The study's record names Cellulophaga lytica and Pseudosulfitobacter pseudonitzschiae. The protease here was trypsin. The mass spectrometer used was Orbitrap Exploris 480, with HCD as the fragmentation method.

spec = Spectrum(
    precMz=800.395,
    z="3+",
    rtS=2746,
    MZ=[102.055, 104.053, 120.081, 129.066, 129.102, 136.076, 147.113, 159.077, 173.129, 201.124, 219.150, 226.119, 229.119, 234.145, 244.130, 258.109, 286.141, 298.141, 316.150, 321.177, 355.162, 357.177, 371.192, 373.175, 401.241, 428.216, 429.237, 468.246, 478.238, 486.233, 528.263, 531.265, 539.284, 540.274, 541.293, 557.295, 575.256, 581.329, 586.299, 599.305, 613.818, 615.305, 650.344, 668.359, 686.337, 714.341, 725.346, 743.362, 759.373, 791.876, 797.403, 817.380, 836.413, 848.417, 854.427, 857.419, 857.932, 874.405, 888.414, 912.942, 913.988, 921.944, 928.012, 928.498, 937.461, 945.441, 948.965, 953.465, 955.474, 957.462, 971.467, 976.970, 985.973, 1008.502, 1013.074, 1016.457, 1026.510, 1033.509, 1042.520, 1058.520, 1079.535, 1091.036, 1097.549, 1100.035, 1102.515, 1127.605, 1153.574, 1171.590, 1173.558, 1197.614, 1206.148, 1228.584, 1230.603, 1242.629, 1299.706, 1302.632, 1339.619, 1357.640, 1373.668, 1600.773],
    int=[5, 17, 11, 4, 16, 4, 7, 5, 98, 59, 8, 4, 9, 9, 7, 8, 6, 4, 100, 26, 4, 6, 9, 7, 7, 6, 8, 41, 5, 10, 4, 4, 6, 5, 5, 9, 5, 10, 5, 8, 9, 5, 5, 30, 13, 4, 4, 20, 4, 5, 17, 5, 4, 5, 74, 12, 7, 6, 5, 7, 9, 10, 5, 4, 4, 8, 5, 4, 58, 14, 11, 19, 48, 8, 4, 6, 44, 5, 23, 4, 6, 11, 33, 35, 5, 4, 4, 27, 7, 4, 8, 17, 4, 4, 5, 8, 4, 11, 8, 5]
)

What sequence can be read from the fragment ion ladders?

At charge 3+, a precursor m/z of 800.395 gives a neutral mass of 2398.163 Da.

y series, read from the C-terminus, beginning at water plus a proton (19.018):
y1 147.113: +128.095 = K
y2 234.145: +87.032 = S
y3 321.177: +87.032 = S
y4 468.246: +147.069 = F
y5 581.329: +113.083 = L/I
y6 668.359: +87.030 = S
y7 797.403: +129.044 = E
y8 854.427: +57.024 = G
y9 955.474: +101.047 = T
y10 1026.510: +71.036 = A
y11 1097.549: +71.039 = A
y12 1228.584: +131.035 = M
y13 1357.640: +129.056 = E
y15 1600.773: +243.133 = perhaps D + K, or R + S (order unknown)
From the final y ion to the full peptide (MH+): 798.40 = a stretch that the mass alone does not identify

Take a proton (1.007) as the start and read the b series from the N-terminus:
b2 201.124: +200.117 = perhaps L/I + S, or T + V (order unknown)
b3 316.150: +115.026 = D
b4 429.237: +113.087 = L/I
b? 557.295: +128.058 = perhaps Q, or A + G (order unknown)
b? 686.337: +129.042 = E
b? 1171.590: +485.253 = a stretch that the mass alone does not identify
b? 1302.632: +131.042 = M
b? 1373.668: +71.036 = A

Given the precursor mass, the b ion at 686.337 and the y ion at 1600.773 break bonds that are 113.07 apart: L/I

Sequence with mass gaps: <gap 200.117>DL<gap 128.058>EL<gap 243.133>EMAATGESLFSSK. L is written for L/I.

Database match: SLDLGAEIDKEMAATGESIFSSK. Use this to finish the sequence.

200.117: SL, 200.116 by calculation
128.058: GA, 128.059 by calculation
243.133: DK, 243.122 by calculation
The whole peptide comes to 2398.157 Da, against 2398.163 measured.

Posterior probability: 0.99
Peak identities: 102.055 -> Imm-E; 104.053 -> Imm-M; 120.081 -> Imm-F; 129.066 -> internal-GA; 129.102 -> y1-H2O; 147.113 -> y1; 159.077 -> internal-TG; 173.129 -> a2; 201.124 -> b2; 229.119 -> internal-LD; 234.145 -> y2; 244.130 -> internal-DK; 258.109 -> internal-GAE; 286.141 -> internal-DLG; 298.141 -> b3-H2O; 316.150 -> b3; 321.177 -> y3; 355.162 -> internal-DKE-H2O; 357.177 -> internal-DLGA; 371.192 -> internal-LGAE; 373.175 -> internal-DKE; 401.241 -> a4; 429.237 -> b4; 468.246 -> y4; 478.238 -> y9++; 539.284 -> b6-H2O; 540.274 -> y11-H2O++; 557.295 -> b6; 581.329 -> y5; 586.299 -> b11++; 650.344 -> y6-H2O; 668.359 -> y6; 686.337 -> b7; 714.341 -> b14-NH3++; 743.362 -> y14++; 791.876 -> y15-H2O++; 797.403 -> y7; 836.413 -> y8-H2O; 848.417 -> y16-H2O++; 854.427 -> y8; 857.419 -> y16++; 912.942 -> y17-H2O++; 921.944 -> y17++; 937.461 -> y9-H2O; 955.474 -> y9; 957.462 -> y18++; 976.970 -> y19-H2O++; 985.973 -> y19++; 1008.502 -> y10-H2O; 1026.510 -> y10; 1033.509 -> y20-H2O++; 1042.520 -> y20++; 1079.535 -> y11-H2O; 1091.036 -> y21-H2O++; 1097.549 -> y11; 1100.035 -> y21++; 1153.574 -> b11-H2O; 1171.590 -> b11; 1228.584 -> y12; 1302.632 -> b12; 1339.619 -> y13-H2O; 1357.640 -> y13; 1373.668 -> b13; 1600.773 -> y15